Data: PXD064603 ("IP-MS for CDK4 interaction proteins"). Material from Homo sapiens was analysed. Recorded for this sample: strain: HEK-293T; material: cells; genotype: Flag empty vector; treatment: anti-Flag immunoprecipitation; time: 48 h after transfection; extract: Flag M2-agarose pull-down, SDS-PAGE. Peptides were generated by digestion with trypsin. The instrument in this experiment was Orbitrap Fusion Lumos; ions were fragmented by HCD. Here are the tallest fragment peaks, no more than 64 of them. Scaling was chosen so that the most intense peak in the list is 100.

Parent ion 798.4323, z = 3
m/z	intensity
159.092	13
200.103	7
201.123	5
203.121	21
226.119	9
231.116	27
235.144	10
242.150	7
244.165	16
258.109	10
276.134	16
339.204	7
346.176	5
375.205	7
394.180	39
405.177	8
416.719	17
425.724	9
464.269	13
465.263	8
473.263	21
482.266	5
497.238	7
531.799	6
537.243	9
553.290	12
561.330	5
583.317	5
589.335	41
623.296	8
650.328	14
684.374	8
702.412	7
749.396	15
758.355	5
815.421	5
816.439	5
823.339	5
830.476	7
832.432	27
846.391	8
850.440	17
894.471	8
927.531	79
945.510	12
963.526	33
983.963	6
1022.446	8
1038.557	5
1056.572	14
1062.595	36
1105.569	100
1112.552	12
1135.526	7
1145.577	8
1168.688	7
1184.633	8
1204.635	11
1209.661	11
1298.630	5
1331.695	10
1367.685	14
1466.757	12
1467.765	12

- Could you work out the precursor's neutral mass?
  The m/z less the proton mass (1.00728), all multiplied by 3, is 2392.275 Da.

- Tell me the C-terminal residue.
  Lysine (K).

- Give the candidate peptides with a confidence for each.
  HIGNDIVTIVFQEPGALPFTPK (confident)

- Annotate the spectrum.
  201.123 internal VT; 226.119 internal PGA; 242.150 internal GAL; 244.165 y2; 258.109 internal QE; 276.134 internal FQ; 339.204 internal PGAL; 346.176 internal PFT; 375.205 b7(2+); 405.177 internal FQE; 416.719 b8-H2O(2+); 425.724 b8(2+); 464.269 y9(2+); 473.263 b9-H2O(2+); 482.266 b9(2+); 531.799 b10(2+); 537.243 b5; 589.335 y5; 650.328 b6; 702.412 y6; 749.396 b7; 830.476 y8; 832.432 b8-H2O; 850.440 b8; 894.471 b17-NH3(2+); 927.531 y9; 945.510 b9-H2O; 963.526 b9; 1038.557 y10-H2O; 1056.572 y10; 1062.595 b10; 1184.633 y11; 1209.661 b11; 1331.695 y12; 1466.757 b13; 1467.765 b13 M+1

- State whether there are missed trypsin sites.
  Zero.

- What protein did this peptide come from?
  Signal-induced proliferation-associated 1-like protein 2 (SIPA1L2, Q9P2F8), residues 701 to 722.

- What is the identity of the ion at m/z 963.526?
  m/z 963.526 is assigned as b9, that is, the first 9 residues (HIGNDIVTI), charge 1+.